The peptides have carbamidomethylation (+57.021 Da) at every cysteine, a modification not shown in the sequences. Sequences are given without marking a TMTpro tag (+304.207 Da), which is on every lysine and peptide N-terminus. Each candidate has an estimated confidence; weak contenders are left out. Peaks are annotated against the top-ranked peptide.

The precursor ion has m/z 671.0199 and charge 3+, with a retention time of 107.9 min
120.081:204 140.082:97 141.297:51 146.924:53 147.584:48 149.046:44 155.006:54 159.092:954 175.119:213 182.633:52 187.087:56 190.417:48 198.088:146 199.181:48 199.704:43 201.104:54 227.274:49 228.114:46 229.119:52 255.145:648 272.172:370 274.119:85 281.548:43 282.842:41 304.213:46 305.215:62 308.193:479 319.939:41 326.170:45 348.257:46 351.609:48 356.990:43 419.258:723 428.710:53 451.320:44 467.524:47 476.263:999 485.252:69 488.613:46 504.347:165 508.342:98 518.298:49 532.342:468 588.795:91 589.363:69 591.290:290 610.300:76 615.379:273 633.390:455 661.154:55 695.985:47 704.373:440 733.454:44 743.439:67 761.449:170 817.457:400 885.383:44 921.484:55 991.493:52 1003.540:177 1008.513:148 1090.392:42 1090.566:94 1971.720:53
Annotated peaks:
- 175.119: y1
- 272.172: y2
- 476.263: y4
- 591.290: y5
- 704.373: y6
- 817.457: y7
- 1003.540: y8
- 1090.566: y9
- 419.258: b1
- 532.342: b2
- 633.390: b3
- 761.449: b4
- 921.484: b5
- 1008.513: b6
- 255.145: y2-NH3
- 615.379: b3-H2O
- 743.439: b4-H2O
- 991.493: b6-NH3
- 504.347: a2
- 733.454: a4
- 229.119: int LD
- 274.119: int SW
- 120.081: F immonium
- 159.092: W immonium
- 305.215: intact tag
Peptide call: NLTQCSWLLDGFPR
Match probability: 0.99
Lower-ranked matches: none
Formula: C84[13C]7H140N22[15N]2O25S | Matched intensity: 74% | Cleavages seen: 12 of 13 | Protein: GTP:AMP phosphotransferase AK3, mitochondrial (Ak3, P29411) | Observed mass: 2010.038 Da | Order not shown by the fragments: G11-F12

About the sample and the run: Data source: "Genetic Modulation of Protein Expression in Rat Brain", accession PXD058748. The sample under study is from Rattus norvegicus. Sample conditions: material: whole brain. Peptides were generated by digestion with trypsin. The peptide ions were fragmented by HCD; the mass spectrometer was Orbitrap Fusion.